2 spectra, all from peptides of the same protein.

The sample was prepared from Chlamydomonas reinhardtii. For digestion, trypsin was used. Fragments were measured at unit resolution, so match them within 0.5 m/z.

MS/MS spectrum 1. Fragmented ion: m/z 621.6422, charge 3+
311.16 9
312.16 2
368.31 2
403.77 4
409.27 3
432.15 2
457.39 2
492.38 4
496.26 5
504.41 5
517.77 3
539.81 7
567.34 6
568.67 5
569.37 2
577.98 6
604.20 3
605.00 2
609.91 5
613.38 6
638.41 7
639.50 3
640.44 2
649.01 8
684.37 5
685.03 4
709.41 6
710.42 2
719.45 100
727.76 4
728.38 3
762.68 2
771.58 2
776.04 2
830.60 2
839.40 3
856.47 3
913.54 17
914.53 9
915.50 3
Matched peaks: y6 (638.41), b13++ (577.98), b14++ (613.38), y7 (709.41), y4 (496.26), b16++ (684.37), b12++ (504.41), b9++ (403.77), y3 (409.27), y8-NH3 (839.40), y8 (856.47), y6 isotope (639.50), b18++ (771.58), y7 isotope (710.42)
First choice: QRPAGGPAAGGSFAAASSFR [near certain]

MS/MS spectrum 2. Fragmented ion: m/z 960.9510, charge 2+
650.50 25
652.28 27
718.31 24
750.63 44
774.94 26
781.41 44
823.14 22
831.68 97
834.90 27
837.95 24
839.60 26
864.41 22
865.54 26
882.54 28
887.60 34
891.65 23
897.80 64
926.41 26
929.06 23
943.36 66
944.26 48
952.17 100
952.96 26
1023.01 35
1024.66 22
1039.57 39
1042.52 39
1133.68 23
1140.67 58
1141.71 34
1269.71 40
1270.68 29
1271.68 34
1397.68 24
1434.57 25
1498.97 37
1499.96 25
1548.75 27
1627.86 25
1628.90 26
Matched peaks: precursor-H2O++ (952.17), b14++ (831.68), y9 (1140.67), b7 (781.41), y10 (1269.71), b9 (1042.52), y8 (1039.57), y12 (1498.97), b11 (1271.68), y9 isotope (1141.71), y10 isotope (1270.68), b8 (882.54), b6 (652.28), b13 (1548.75), b13++ (774.94), y13 isotope (1628.90), b8-NH3 (865.54), y12 isotope (1499.96), y13 (1627.86), b12 (1434.57), y5 (650.50), y11 (1397.68), b8-H2O or y14++ (864.41)
First choice: HGVETQETC[Carbamidomethyl]TQYNILK [near certain]

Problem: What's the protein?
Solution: Uncharacterized protein (CHLRE_03g163050v5, A0A2K3DWJ1).

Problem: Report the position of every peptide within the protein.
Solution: HGVETQETCTQYNILK (316-331), QRPAGGPAAGGSFAAASSFR (986-1005).

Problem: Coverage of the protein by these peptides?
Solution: 3% of the sequence (36 out of 1081 residues).